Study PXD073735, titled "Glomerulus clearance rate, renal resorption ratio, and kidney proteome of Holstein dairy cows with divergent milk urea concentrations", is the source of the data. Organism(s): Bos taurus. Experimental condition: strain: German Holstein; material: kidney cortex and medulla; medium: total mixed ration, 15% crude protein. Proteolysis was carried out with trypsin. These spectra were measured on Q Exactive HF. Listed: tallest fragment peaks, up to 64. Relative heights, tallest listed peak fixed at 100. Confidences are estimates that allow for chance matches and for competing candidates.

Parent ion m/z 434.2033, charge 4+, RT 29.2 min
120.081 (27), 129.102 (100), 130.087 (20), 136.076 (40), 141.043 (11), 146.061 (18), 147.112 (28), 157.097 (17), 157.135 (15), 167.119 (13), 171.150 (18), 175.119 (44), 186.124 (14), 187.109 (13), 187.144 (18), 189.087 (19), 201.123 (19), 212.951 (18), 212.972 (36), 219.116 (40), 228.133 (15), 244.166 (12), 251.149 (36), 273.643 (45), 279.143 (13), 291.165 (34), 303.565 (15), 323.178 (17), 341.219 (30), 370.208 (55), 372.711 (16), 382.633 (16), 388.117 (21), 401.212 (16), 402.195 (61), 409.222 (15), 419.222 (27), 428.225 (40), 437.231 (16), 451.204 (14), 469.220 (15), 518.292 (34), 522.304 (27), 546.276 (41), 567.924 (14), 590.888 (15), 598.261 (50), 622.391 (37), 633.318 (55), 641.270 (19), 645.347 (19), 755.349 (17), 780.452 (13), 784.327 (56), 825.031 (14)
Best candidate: EEM[Oxidation]QNNVEVVHAYR
Posterior probability: 0.90
Molecular formula: C72H112N22O26S
Theoretical neutral mass: 1732.7839 Da
Error: +0.1 ppm
Share of listed intensity explained: 21%
Bonds covered: 6 of 13
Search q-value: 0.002
Taxon: Bos taurus
Stretches of unproven order: E1-V7, A12-Y13
Marked peaks:
120.081 27 unassigned
129.102 100 unassigned
130.087 20 unassigned
136.076 40 immonium Y
141.043 11 unassigned
146.061 18 unassigned
147.112 28 unassigned
157.097 17 unassigned
157.135 15 unassigned
167.119 13 unassigned
171.150 18 unassigned
175.119 44 y1+
186.124 14 unassigned
187.109 13 unassigned
187.144 18 unassigned
189.087 19 unassigned
201.123 19 unassigned
212.951 18 unassigned
212.972 36 unassigned
219.116 40 unassigned
228.133 15 unassigned
244.166 12 unassigned
251.149 36 unassigned
273.643 45 y4++
279.143 13 unassigned
291.165 34 unassigned
303.565 15 unassigned
323.178 17 y5++
341.219 30 unassigned
370.208 55 unassigned
372.711 16 y6++
382.633 16 unassigned
388.117 21 b3-H2O+
401.212 16 unassigned
402.195 61 unassigned
409.222 15 y3+
419.222 27 unassigned
428.225 40 y7-H2O++
437.231 16 y7++
451.204 14 unassigned
469.220 15 unassigned
518.292 34 unassigned
522.304 27 unassigned
546.276 41 y4+
567.924 14 unassigned
590.888 15 unassigned
598.261 50 unassigned
622.391 37 unassigned
633.318 55 unassigned
641.270 19 unassigned
645.347 19 y5+
755.349 17 unassigned
780.452 13 unassigned
784.327 56 unassigned
825.031 14 unassigned